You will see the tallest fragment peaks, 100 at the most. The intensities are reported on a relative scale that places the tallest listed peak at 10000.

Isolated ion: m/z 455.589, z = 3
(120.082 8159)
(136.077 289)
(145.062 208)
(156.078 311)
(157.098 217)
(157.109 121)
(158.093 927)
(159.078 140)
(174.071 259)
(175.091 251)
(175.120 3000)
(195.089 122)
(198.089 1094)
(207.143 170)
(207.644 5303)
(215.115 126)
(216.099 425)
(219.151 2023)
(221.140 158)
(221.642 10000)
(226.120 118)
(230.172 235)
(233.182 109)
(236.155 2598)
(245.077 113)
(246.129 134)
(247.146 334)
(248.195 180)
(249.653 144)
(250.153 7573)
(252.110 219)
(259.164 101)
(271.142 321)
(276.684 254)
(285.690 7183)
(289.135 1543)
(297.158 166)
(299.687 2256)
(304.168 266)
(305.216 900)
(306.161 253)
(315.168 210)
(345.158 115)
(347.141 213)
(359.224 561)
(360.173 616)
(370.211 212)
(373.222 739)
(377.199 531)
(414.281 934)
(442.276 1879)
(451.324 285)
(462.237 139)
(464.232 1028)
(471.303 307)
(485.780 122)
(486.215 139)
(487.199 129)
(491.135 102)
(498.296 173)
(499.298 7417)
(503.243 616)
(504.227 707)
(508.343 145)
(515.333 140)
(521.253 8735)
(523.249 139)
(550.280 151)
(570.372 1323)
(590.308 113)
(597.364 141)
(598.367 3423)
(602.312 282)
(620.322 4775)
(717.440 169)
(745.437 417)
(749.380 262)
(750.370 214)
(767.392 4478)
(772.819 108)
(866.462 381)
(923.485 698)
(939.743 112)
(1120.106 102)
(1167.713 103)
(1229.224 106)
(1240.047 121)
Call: [TMTpro]-HGVFVGSAMR - secure
PTMs: a TMTpro tag on the N-terminus
Calculated mass: 1363.7355 Da
Intensity explained: 78%
Organism: Mus musculus
Residues whose order the peaks leave open: none
Fragment ions:
- b1++, 221.642
- y5, 521.253
- imm(F), 120.082
- b2++, 250.153
- b2, 499.298
- y6, 620.322
- y7, 767.392
- b3, 598.367
- y1, 175.120
- b3++, 299.687
- int(VF-CO), 219.151
- b1, 442.276
- y2-NH3, 289.135
- a3, 570.372
- int(GSA-H2O), 198.089
- y4, 464.232
- a1, 414.281
- y1-NH3, 158.093
- cleaved tag, 305.216
- b4++, 373.222
- y5-NH3, 504.227
- y9, 923.485
- y5-H2O, 503.243
- y3-NH3, 360.173
- y3, 377.199
- int(GSA), 216.099
- b4, 745.437
- y8, 866.462
- int(VF), 247.146
- a2, 471.303
- y6-H2O, 602.312
- int(GVF), 304.168
- y7-H2O, 749.380
- y2, 306.161
- int(GV), 157.098
- y7-NH3, 750.370
- int(GSAM), 347.141
- int(VGSA), 315.168
- int(GS), 145.062
- a4, 717.440
- int(SA), 159.078
- b7-H2O++, 485.780
- y1-H2O, 157.109

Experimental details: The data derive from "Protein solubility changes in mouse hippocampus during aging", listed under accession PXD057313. The biological source of the sample is Mus musculus. Conditions of this sample: run type: fraction series; material: hippocampus; fraction: 6. Proteins were cut into peptides with trypsin. Acquired on Orbitrap Exploris 480 with HCD.